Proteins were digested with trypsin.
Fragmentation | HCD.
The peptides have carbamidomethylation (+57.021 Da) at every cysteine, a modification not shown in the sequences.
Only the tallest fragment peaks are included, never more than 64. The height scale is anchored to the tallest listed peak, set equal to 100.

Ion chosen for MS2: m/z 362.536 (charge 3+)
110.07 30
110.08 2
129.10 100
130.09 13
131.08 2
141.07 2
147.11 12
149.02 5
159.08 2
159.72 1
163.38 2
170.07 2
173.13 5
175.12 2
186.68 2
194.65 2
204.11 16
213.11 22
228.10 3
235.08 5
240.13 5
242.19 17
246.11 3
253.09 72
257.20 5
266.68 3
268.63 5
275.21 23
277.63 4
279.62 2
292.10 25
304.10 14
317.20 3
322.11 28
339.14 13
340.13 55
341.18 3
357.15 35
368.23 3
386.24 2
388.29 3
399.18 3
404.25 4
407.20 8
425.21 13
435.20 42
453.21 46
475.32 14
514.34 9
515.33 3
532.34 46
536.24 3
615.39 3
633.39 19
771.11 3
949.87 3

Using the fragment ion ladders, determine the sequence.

Charge 3+ and m/z 362.536 put the neutral mass of the precursor at 1084.586 Da.

Here is the y series, read from the C-terminus and starting from water plus a proton (19.018):
y1 147.11: +128.09 = K
y2 275.21: +128.10 = K
y3 388.29: +113.08 = L/I
y4 475.32: +87.03 = S
y5 532.34: +57.02 = G
y6 633.39: +101.05 = T
Remainder from the last y ion to MH+: 452.20 = a stretch that the mass alone does not identify

b fragments, read from the N-terminus, starting with one proton (1.007):
b2 253.09: +252.08 = a gap that fits D + H (order open)
b3 340.13: +87.04 = S
b4 453.21: +113.08 = L/I

From these steps alone: [252.08]SLTGSLKK. Each L may be isoleucine.

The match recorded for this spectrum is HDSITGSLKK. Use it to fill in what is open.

HD weighs 252.086, for the gap of 252.08.
Whole peptide: calculated 1084.588 Da, measured 1084.586.

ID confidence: confident
Identified fragments: 110.07: imm H | 129.10: y1-H2O | 130.09: y1-NH3 | 131.08: internal-TG-CO | 141.07: internal-TG-H2O | 147.11: y1 | 159.08: internal-TG | 194.65: y3²⁺ | 228.10: internal-TGS-H2O | 235.08: b2-H2O | 242.19: internal-LK | 246.11: internal-TGS | 253.09: b2 | 257.20: y2-H2O | 266.68: y5²⁺ | 268.63: b5-H2O²⁺ | 275.21: y2 | 277.63: b5²⁺ | 317.20: y6²⁺ | 322.11: b3-H2O | 340.13: b3 | 386.24: internal-GSLK | 388.29: y3 | 425.21: a4 | 435.20: b4-H2O | 453.21: b4 | 475.32: y4 | 514.34: y5-H2O | 532.34: y5 | 536.24: b5-H2O | 615.39: y6-H2O | 633.39: y6